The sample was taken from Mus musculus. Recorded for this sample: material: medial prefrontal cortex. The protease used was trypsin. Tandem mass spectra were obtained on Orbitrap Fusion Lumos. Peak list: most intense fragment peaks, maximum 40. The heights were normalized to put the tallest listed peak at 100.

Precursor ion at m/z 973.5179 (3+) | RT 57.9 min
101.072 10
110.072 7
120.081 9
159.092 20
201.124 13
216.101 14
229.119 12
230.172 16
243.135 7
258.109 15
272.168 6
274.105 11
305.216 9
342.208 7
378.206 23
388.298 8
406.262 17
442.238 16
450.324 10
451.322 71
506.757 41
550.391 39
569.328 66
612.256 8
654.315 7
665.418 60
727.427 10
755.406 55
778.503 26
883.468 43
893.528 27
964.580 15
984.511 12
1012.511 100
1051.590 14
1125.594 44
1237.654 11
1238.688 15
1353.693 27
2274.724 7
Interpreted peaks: 101.072: imm Q; 159.092: imm W; 201.124: internal ID-CO; 216.101: internal NT; 229.119: internal ID; 243.135: internal EL; 258.109: internal QE; 274.105: internal GES; 305.216: tag ion; 406.262: b1+; 451.322: y1+; 550.391: y2+; 569.328: b2+; 665.418: y3+; 755.406: b3+; 778.503: y4+; 883.468: b4+; 893.528: y5+; 984.511: a5+; 1012.511: b5+; 1051.590: y7+; 1125.594: b6+; 1237.654: y9+; 1238.688: b7+; 1353.693: b8+
Potential peptides: {"[TMTpro]-TYWQELIDLNTGESADIDVK[TMTpro]": 0.99}
PTMs: a TMTpro tag on the N-terminus and a TMTpro tag on K20; Molecular formula: C118[13C]14H206N26[15N]4O43; Intensity explained: 80%; Cleavages seen: 15 of 19; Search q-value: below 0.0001; Precursor neutral mass: 2917.532 Da; Order not shown by the fragments: L9-T11, G12-E13, S14-A15